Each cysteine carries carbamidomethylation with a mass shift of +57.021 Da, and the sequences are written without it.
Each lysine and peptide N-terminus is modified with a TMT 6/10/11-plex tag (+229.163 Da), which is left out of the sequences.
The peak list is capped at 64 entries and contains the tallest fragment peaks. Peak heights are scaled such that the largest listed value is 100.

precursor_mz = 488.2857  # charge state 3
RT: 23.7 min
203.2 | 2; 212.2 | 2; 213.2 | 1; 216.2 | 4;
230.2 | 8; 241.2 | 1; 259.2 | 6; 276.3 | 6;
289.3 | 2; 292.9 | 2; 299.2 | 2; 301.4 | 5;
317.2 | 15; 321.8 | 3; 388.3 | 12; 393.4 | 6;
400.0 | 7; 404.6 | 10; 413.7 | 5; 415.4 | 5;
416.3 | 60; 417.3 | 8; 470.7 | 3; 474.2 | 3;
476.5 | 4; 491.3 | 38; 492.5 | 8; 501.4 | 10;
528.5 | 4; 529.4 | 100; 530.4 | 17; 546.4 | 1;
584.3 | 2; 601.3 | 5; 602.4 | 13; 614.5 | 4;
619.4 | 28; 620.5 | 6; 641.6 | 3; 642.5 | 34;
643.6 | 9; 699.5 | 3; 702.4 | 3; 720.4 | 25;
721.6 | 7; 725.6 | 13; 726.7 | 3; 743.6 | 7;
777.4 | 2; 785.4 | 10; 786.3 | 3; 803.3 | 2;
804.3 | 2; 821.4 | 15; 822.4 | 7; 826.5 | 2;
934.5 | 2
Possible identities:
* SVLLTTQSQTR (firm)
Modified residues: only the fixed ones; Calculated mass: 1461.8354 Da; Mass error: -0.1 ppm; Cleavages seen: 8 of 10; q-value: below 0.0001; Organism: Mus musculus
Labelled peaks:
203.2 | 2 <?>; 212.2 | 2 <?>; 213.2 | 1 <?>; 216.2 | 4 <?>;
230.2 | 8 <?>; 241.2 | 1 <?>; 259.2 | 6 <y2-NH3>; 276.3 | 6 <y2>;
289.3 | 2 <?>; 292.9 | 2 <?>; 299.2 | 2 <?>; 301.4 | 5 <?>;
317.2 | 15 <b1>; 321.8 | 3 <?>; 388.3 | 12 <a2>; 393.4 | 6 <?>;
400.0 | 7 <?>; 404.6 | 10 <?>; 413.7 | 5 <?>; 415.4 | 5 <?>;
416.3 | 60 <b2>; 417.3 | 8 <b2+i>; 470.7 | 3 <?>; 474.2 | 3 <?>;
476.5 | 4 <?>; 491.3 | 38 <y4>; 492.5 | 8 <y4+i>; 501.4 | 10 <a3>;
528.5 | 4 <?>; 529.4 | 100 <b3>; 530.4 | 17 <?>; 546.4 | 1 <?>;
584.3 | 2 <?>; 601.3 | 5 <y5-H2O>; 602.4 | 13 <y5-NH3>; 614.5 | 4 <a4>;
619.4 | 28 <y5>; 620.5 | 6 <y5+i>; 641.6 | 3 <?>; 642.5 | 34 <b4>;
643.6 | 9 <b4+i>; 699.5 | 3 <?>; 702.4 | 3 <y6-H2O>; 720.4 | 25 <y6>;
721.6 | 7 <y6+i>; 725.6 | 13 <b5-H2O>; 726.7 | 3 <b5-H2O+i>; 743.6 | 7 <b5>;
777.4 | 2 <?>; 785.4 | 10 <?>; 786.3 | 3 <?>; 803.3 | 2 <?>;
804.3 | 2 <?>; 821.4 | 15 <y7>; 822.4 | 7 <y7+i>; 826.5 | 2 <?>;
934.5 | 2 <y8>

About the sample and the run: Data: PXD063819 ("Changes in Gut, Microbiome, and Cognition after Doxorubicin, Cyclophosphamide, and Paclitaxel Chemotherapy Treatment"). Sample from Mus musculus. The enzyme used for digestion was trypsin. MS/MS acquired on Orbitrap Eclipse. Expect fragment mass errors of up to 0.5 m/z.